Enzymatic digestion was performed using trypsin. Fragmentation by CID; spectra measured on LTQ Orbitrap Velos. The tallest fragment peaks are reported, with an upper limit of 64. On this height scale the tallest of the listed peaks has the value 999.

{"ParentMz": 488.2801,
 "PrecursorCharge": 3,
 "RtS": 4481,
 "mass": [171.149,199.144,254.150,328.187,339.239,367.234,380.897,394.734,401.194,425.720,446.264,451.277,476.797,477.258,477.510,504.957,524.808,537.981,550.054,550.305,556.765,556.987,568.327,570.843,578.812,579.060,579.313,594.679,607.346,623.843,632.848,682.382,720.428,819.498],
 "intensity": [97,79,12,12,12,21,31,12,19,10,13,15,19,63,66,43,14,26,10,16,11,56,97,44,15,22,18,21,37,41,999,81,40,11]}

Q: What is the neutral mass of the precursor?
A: 1461.818 Da. Working: subtract the proton mass 1.00728 from the m/z, then multiply by 3.

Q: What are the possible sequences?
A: VVESFLGVELSKR [high, 99%]

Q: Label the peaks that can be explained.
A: 394.73 y7++ | 451.28 y8++ | 524.81 y9++ | 568.33 y10++ | 632.85 y11++ | 682.38 y12++ | 199.14 b2 | 328.19 b3 | 623.84 y11-H2O++ | 171.15 a2

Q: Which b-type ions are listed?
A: b2 and b3.

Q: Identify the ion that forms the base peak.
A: It is y11++ at m/z 632.848: the last 11 residues (ESFLGVELSKR), charge 2+.

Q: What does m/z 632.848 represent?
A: The peak at m/z 632.848 comes from y11++, that is, the last 11 residues (ESFLGVELSKR), charge 2+.